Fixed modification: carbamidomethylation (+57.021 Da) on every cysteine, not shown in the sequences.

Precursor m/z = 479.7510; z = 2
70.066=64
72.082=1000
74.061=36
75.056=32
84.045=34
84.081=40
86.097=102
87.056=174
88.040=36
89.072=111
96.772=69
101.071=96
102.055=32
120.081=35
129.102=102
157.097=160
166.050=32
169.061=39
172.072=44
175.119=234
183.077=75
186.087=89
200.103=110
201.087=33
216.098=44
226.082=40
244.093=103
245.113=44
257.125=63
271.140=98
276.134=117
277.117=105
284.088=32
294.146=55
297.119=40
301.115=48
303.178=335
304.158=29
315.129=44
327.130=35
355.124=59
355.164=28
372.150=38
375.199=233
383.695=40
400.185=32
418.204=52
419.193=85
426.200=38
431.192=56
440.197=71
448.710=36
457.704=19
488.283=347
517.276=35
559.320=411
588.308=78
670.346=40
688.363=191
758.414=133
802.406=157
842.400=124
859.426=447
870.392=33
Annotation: 175.119 = y1, 304.158 = y2, 375.199 = y3, 488.283 = y4, 559.320 = y5, 688.363 = y6, 802.406 = y7, 859.426 = y8, 157.097 = b2, 271.140 = b3, 400.185 = b4, 670.346 = y6-H2O, 842.400 = y8-NH3, 129.102 = a2, 172.072 = internal GN, 183.077 = internal EA-H2O, 201.087 = internal EA, 216.098 = internal NE-CO, 226.082 = internal NE-H2O, 244.093 = internal NE, 297.119 = internal NEA-H2O, 301.115 = internal GNE, 315.129 = internal NEA, 372.150 = internal GNEA, 72.082 = V immonium, 84.045 = E-H2O immonium, 86.097 = L/I immonium, 87.056 = N immonium, 102.055 = E immonium
Rank 1: VGNEALAER 99%
Modifications: none
Chemical formula: C39H67N13O15
Backbone bonds with an ion: 8 of 8
Order not fixed by the main ion series: none

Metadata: Digestion: trypsin. Instrument: Q Exactive; fragmentation: HCD.